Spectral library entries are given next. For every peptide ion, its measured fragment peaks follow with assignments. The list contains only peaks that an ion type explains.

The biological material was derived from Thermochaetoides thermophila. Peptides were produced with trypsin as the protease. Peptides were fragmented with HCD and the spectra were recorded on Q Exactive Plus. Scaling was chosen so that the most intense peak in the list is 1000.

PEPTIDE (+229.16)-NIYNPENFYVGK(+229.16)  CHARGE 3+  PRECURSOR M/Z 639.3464
[
120.08 = 220 "F immonium"
136.08 = 275 "Y immonium"
199.11 = 81 "int PE-CO"
227.10 = 130 "int PE"
230.17 = 179 "whole tag"
341.14 = 184 "int NPE"
344.21 = 63 "b1"
376.27 = 297 "y1"
429.30 = 54 "a2"
433.30 = 803 "y2"
457.30 = 205 "b2"
532.36 = 618 "y3"
620.36 = 271 "b3"
695.43 = 359 "y4"
706.41 = 72 "a4"
734.40 = 1000 "b4"
842.49 = 109 "y5"
956.54 = 114 "y6"
960.50 = 161 "b6"
1074.54 = 180 "b7"
1221.61 = 71 "b8"
]
Estimated confidence: 0.99

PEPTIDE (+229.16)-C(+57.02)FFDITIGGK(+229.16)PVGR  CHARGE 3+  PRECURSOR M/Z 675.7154
[
230.17 = 384 "whole tag"
390.20 = 161 "b1"
428.26 = 202 "y4"
537.27 = 160 "b2"
613.89 = 712 "y10²⁺"
799.36 = 1000 "b4"
799.44 = 175 "b10²⁺"
882.54 = 152 "y7-NH3"
899.56 = 468 "y7"
912.44 = 207 "b5"
995.61 = 103 "y8-NH3"
1013.49 = 197 "b6"
1113.70 = 152 "y9"
]
Estimated confidence: 0.99

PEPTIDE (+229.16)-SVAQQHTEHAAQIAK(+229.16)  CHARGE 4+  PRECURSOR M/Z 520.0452
[
110.07 = 199 "H immonium"
200.10 = 49 "int AQ"
230.17 = 74 "whole tag"
376.28 = 340 "y1"
416.27 = 62 "b2"
416.55 = 297 "b9³⁺"
440.23 = 160 "b10³⁺"
447.31 = 1000 "y2"
463.91 = 117 "b11³⁺"
487.31 = 116 "b3"
491.27 = 57 "b7²⁺"
506.59 = 142 "b12³⁺"
546.79 = 89 "b8-H2O²⁺"
555.79 = 272 "b8²⁺"
560.40 = 433 "y3"
615.31 = 55 "b9-H2O²⁺"
615.37 = 101 "b4"
615.81 = 68 "b9-NH3²⁺"
624.32 = 599 "b9²⁺"
659.84 = 292 "b10²⁺"
671.43 = 156 "y4-NH3"
688.46 = 126 "y4"
695.36 = 436 "b11²⁺"
743.42 = 119 "b5"
759.39 = 235 "b12²⁺"
759.49 = 64 "y5"
1110.58 = 50 "b8"
]
Estimated confidence: 0.99